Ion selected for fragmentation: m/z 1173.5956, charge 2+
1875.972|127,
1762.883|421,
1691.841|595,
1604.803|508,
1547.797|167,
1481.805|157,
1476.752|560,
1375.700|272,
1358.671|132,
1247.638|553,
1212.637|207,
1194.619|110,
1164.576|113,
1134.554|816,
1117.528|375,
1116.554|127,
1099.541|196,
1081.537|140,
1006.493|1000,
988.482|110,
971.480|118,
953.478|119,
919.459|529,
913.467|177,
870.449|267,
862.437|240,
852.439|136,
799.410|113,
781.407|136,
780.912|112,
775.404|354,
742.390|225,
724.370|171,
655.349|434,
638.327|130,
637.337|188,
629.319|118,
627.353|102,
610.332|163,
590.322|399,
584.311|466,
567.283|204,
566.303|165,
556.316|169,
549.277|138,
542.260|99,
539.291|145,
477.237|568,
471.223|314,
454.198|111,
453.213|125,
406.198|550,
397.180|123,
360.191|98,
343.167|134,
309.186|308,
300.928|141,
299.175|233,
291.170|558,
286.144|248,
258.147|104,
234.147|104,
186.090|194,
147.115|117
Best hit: DGIGQLASGATQIQSGSGQLADGSK
Probability correct: 99%
Formula: C95H160N30O39; Precursor mass error: +13.1 ppm; Intensity explained: 84%; Taxon: Carnobacterium maltaromaticum; Neutral mass: 2345.177 Da; Order not shown by the fragments: D1-I3, G18-Q19
Fragment ions: 147.115 = y1; 186.090 = int GQ; 234.147 = y2; 258.147 = a3; 286.144 = b3; 291.170 = y3; 299.175 = int IGQ; 343.167 = b4; 406.198 = y4; 453.213 = b5-H2O; 454.198 = b5-NH3; 471.223 = b5; 477.237 = y5; 556.316 = a6; 566.303 = b6-H2O; 567.283 = b6-NH3; 584.311 = b6; 590.322 = y6; 627.353 = a7; 637.337 = b7-H2O; 638.327 = b7-NH3; 655.349 = b7; 724.370 = b8-H2O; 775.404 = y8; 799.410 = b9; 852.439 = b10-H2O; 862.437 = y9; 870.449 = b10; 919.459 = y10; 953.478 = b11-H2O; 988.482 = y11-H2O; 1006.493 = y11; 1081.537 = b12-H2O; 1117.528 = y12-NH3; 1134.554 = y12; 1194.619 = b13-H2O; 1212.637 = b13; 1247.638 = y13; 1358.671 = y14-NH3; 1375.700 = y14; 1476.752 = y15; 1547.797 = y16; 1604.803 = y17; 1691.841 = y18; 1762.883 = y19; 1875.972 = y20

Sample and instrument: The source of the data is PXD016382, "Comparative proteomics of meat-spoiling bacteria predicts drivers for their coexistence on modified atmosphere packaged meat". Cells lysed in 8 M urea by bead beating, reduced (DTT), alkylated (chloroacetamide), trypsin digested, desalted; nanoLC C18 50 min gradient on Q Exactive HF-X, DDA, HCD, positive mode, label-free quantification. The sample: material: bacterial cells; medium: meat simulation medium; time: exponential growth phase. The protease used was trypsin. Run on Q Exactive HF-X, fragmented with HCD.